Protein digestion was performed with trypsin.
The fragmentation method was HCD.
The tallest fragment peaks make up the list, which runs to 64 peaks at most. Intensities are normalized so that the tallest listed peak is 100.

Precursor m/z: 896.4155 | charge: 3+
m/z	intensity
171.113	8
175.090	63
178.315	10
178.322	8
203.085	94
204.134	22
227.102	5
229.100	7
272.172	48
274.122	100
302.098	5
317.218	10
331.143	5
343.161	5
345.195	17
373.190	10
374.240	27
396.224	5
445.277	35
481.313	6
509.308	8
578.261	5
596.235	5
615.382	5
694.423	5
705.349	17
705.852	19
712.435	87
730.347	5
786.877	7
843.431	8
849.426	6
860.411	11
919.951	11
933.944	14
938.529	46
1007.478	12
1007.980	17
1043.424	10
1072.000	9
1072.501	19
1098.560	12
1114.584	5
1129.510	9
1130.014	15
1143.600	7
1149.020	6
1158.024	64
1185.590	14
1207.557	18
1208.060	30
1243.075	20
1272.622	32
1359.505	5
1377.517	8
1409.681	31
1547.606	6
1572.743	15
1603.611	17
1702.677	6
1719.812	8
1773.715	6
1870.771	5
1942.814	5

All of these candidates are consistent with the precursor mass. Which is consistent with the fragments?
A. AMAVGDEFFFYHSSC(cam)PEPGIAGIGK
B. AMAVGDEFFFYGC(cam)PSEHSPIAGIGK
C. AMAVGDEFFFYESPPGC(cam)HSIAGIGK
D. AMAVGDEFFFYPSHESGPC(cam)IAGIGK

The answer is A.

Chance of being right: 99%
Annotation: 204.134 [y2] | 317.218 [y3] | 374.240 [y4] | 445.277 [y5] | 615.382 [y7] | 712.435 [y8] | 938.529 [y10] | 1098.560 [y11] | 1185.590 [y12] | 1272.622 [y13] | 1409.681 [y14] | 705.349 [y14 2+] | 1572.743 [y15] | 786.877 [y15 2+] | 1719.812 [y16] | 860.411 [y16 2+] | 933.944 [y17 2+] | 1007.478 [y18 2+] | 1072.000 [y19 2+] | 1129.510 [y20 2+] | 1158.024 [y21 2+] | 1207.557 [y22 2+] | 1243.075 [y23 2+] | 203.085 [b2] | 274.122 [b3] | 373.190 [b4] | 1149.020 [y21-H2O 2+] | 175.090 [a2] | 345.195 [a4] | 171.113 [int(AV)] | 227.102 [int(PE)] | 302.098 [int(GDE)] | 343.161 [int(AVGD)] | 396.224 [int(PGIAG)] | 509.308 [int(PGIAGI)] | 705.852 [y14 2+ iso1] | 1007.980 [y18 2+ iso1] | 1072.501 [y19 2+ iso1] | 1130.014 [y20 2+ iso1] | 1208.060 [y22 2+ iso1]